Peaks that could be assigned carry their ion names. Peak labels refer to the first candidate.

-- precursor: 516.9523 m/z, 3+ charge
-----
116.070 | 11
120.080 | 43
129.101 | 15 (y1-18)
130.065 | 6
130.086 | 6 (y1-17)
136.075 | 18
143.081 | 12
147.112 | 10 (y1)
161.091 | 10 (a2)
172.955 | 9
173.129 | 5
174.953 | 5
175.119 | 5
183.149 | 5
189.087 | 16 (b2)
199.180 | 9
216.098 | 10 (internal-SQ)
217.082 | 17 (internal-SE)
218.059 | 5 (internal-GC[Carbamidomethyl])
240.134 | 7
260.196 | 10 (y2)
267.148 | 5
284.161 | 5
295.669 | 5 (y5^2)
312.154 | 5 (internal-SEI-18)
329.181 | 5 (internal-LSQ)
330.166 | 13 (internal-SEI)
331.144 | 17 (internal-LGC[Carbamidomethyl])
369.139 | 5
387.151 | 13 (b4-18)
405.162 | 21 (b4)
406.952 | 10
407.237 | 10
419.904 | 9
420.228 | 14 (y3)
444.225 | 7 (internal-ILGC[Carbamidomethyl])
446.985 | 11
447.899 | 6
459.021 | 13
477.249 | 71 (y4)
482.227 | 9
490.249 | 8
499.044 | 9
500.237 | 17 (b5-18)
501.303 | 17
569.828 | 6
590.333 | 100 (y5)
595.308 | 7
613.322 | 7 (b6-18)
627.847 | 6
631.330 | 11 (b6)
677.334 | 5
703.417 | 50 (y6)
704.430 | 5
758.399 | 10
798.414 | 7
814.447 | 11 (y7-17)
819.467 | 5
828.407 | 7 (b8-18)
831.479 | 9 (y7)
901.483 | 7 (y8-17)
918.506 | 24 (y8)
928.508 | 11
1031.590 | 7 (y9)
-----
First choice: STSEILSQILGC[Carbamidomethyl]LK 0.90
Chemical formula: C66H117N17O23S
Calculated mass: 1547.8229 Da
Intensity explained: 62%
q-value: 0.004
Protein: PROP1-like PPR domain-containing protein (KIW84_074136, A0A9D4ZY80)
Precursor neutral mass: 1547.835 Da
Residues the ladder does not order: S1-T2, S3-E4

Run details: The specimen is from Lathyrus oleraceus. Sample conditions: material: chloroplast membrane fraction; extract: sucrose gradient membrane fraction, in-gel tryptic digest. enzyme=trypsin. The peptides were measured on Orbitrap Eclipse.